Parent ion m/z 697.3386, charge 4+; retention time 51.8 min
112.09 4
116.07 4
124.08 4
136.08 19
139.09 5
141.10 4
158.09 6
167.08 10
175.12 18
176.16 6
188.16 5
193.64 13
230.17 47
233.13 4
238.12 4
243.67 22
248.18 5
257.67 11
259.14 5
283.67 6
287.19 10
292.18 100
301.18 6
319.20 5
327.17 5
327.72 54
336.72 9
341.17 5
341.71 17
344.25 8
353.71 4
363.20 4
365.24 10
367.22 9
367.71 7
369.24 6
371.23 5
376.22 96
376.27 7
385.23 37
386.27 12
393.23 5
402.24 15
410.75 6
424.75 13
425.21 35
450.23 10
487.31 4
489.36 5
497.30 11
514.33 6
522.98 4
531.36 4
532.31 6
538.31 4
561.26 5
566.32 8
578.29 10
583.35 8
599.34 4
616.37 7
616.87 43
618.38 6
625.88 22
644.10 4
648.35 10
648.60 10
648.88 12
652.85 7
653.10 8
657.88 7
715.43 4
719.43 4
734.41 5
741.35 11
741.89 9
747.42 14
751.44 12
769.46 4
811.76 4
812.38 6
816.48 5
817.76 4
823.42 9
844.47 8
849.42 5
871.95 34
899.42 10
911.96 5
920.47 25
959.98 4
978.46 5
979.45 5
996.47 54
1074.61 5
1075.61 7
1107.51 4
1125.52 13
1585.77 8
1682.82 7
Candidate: (tmt)-RQS(ph)VS(ph)PPYK(tmt)EPSAYQSSTR (0.99)
Chemical formula: C109[13C]8H188N30[15N]2O42P2
Calculated mass: 2785.3243 Da
Precursor error: +0.3 ppm
Bonds covered: 16 of 18
From protein: Cyclin-dependent kinase 12 (CDK12, Q9NYV4)
Location: 272-290
Species: Homo sapiens
Order not shown by the fragments: V4-S5, S17-T18
Interpreted peaks: y1 = 175.12, y3 = 363.20, y4 = 450.23, y5 = 578.29, y6 = 741.35, y7 = 812.38, y8 = 899.42, y9 = 996.47, y10 = 1125.52, y11^2+ = 741.89, y12^2+ = 823.42, y13^2+ = 871.95, y14^2+ = 920.47, b1 = 386.27, b1^2+ = 193.64, b2 = 514.33, b2^2+ = 257.67, b3^2+ = 341.17, y1-NH3 = 158.09, y2-NH3 = 259.14, y5-NH3 = 561.26, y9-H2O = 978.46, y9-NH3 = 979.45, y10-H2O = 1107.51, y14-NH3^2+ = 911.96, b2-NH3 = 497.30, b3-H3PO4 = 583.35, b3-H3PO4^2+ = 292.18, b4-H3PO4^2+ = 341.71, b5-H3PO4 = 849.42, b5-H3PO4^2+ = 425.21, internal-K(tmt)E = 487.31, internal-PYK(tmt) = 618.38, internal-PPYK(tmt) = 715.43, internal-PYK(tmt)E = 747.42, internal-PPYK(tmt)E = 844.47, imm R-NH3 = 112.09, imm Y = 136.08, intact tag = 230.17

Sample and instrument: The sample was obtained from Homo sapiens. Phosphoproteomics of three human biliary tract cancer cell lines treated briefly with the LAT1 inhibitor JPH203 versus untreated controls. Cells were treated for 15 or 30 minutes to find immediate phosphorylation signaling changes. Recorded for this sample: material: biliary tract cancer cells; strain: KKU-100; time: 30 min; extract: Fe(III)-IMAC phosphopeptide enrichment. Protease used: trypsin. Instrument of acquisition: Q Exactive.